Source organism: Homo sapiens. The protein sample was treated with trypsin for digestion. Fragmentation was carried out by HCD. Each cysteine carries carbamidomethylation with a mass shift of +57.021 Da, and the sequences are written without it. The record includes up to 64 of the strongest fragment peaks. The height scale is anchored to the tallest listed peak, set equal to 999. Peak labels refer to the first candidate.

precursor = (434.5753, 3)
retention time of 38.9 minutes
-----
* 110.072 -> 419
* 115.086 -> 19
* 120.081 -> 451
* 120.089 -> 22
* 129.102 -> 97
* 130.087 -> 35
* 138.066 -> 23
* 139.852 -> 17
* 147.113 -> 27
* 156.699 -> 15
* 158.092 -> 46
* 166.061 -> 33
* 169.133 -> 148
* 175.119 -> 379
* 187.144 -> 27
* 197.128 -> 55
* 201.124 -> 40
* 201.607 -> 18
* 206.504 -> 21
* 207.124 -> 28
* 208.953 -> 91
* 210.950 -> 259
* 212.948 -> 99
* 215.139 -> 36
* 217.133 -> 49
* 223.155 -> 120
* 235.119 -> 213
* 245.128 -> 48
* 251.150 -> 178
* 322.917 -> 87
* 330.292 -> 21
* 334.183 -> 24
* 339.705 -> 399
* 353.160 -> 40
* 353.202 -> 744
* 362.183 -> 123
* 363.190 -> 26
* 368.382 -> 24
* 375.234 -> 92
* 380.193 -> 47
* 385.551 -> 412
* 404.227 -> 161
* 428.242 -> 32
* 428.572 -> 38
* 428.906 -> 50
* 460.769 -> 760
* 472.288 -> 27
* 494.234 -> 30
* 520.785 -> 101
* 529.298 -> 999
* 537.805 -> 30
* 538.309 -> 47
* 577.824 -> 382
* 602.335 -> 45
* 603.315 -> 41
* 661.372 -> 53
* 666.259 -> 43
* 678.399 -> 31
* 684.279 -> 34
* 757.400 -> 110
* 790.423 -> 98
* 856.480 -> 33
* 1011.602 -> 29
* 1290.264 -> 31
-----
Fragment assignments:
| m/z | ion |
|---|---|
| 175.119 | y1 +R |
| 375.234 | y3 +SI |
| 678.399 | y5 +FR |
| 339.705 | y5++ |
| 404.227 | y6++ +E |
| 460.769 | y7++ +L |
| 529.298 | y8++ +H |
| 353.202 | y8+++ |
| 577.824 | y9++ +P |
| 385.551 | y9+++ |
| 245.128 | b2 +FP |
| 158.092 | y1-NH3 |
| 661.372 | y5-NH3 |
| 790.423 | y6-NH3 |
| 520.785 | y8-NH3++ |
| 217.133 | a2 |
| 428.572 | precursor-H2O+++ |
| 201.124 | internal SI |
| 207.124 | internal PH-CO |
| 223.155 | internal HL-CO |
| 235.119 | internal PH |
| 251.150 | internal HL |
| 362.183 | internal HLE-H2O |
| 380.193 | internal HLE |
| 110.072 | imm H |
| 120.081 | imm F |
| 428.906 | precursor-H2O+++ iso1 |
Peptide: FPHLEFRSIR, probability 0.99
Chemical formula: C61H92N18O14 | Monoisotopic mass: 1300.7040 Da | Precursor error: +0.0 ppm | Explained intensity: 78% | Bond coverage: 7 of 9 | Taxon: Homo sapiens